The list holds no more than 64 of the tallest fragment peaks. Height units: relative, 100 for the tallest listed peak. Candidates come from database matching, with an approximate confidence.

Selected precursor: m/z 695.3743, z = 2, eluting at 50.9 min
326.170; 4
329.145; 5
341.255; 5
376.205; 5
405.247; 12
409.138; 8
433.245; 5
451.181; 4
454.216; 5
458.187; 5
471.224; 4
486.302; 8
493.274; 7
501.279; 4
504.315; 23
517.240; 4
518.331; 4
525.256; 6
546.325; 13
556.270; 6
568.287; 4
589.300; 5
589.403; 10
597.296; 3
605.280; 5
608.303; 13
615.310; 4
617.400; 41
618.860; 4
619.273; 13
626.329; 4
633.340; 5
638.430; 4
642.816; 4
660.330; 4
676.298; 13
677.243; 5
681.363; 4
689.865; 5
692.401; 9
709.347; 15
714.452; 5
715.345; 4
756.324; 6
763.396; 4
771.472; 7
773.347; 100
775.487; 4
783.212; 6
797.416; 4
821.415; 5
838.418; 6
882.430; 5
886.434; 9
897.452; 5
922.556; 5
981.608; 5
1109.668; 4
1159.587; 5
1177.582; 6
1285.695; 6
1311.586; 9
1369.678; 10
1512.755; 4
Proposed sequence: VIKYLPGPLQDM[+15.9949]
How sure: 0.50
Other possibilities: VLKYLPGPLQDM[+15.9949], probability 0.50
Fragment assignments, taking the likeliest candidate: b3 = 341.255, internal IKY = 405.247, y3 = 409.138, b4-H2O = 486.302, internal PGPLQ = 493.274, b4 = 504.315, internal IKYL = 518.331, b10-H2O++ = 546.325, y10++ = 589.300, a5 = 589.403, internal PGPLQD = 608.303, b5 = 617.400, y5 = 619.273, y6 = 676.298, y7-CH4SO = 709.347, b6 = 714.452, y7-NH3 = 756.324, b7 = 771.472, y7 = 773.347, y8 = 886.434, b9 = 981.608, b10 = 1109.668, y10-H2O = 1159.587, y10 = 1177.582

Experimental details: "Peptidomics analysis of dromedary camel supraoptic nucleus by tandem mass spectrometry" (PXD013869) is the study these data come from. Sample organism: Camelus dromedarius. The sample: run type: fraction series; material: supraoptic nucleus; setting: winter; extract: aqueous 2,5-dihydroxybenzoic acid extract, C18 HPLC fraction. Digestion enzyme: none used. Source instrument: impact HD.